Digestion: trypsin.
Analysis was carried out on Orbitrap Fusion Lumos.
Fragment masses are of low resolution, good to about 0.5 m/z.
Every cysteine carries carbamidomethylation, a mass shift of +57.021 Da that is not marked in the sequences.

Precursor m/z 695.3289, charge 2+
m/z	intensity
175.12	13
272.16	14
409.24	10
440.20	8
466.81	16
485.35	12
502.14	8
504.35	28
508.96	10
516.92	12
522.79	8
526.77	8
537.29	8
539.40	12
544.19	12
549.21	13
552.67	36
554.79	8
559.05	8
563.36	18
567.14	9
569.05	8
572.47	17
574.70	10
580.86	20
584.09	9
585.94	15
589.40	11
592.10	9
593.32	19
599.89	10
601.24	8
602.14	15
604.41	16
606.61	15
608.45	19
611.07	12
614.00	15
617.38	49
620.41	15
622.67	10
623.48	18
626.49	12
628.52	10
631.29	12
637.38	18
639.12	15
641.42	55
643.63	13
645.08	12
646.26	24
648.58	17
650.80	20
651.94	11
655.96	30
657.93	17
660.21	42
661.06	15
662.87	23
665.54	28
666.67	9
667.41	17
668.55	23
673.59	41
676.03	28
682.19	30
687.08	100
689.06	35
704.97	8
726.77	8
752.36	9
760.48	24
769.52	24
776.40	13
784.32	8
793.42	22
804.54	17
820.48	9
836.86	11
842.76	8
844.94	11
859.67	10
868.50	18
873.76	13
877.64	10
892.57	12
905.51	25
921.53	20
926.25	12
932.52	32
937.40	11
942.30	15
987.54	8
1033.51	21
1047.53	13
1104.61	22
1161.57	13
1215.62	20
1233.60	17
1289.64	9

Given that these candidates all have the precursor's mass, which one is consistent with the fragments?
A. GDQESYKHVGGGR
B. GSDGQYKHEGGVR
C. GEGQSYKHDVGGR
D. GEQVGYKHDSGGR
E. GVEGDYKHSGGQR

E fits best. b and y ions matched: 7 for A, 10 for B, 7 for C, 6 for D and 15 for E.

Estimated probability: 99%
Marked peaks:
- 175.12: y1
- 504.35: y5
- 641.42: y6
- 769.52: y7
- 932.52: y8
- 466.81: y8++
- 1047.53: y9
- 1104.61: y10
- 552.67: y10++
- 1233.60: y11
- 617.38: y11++
- 1215.62: b12
- 440.20: b5-H2O
- 868.50: b8-H2O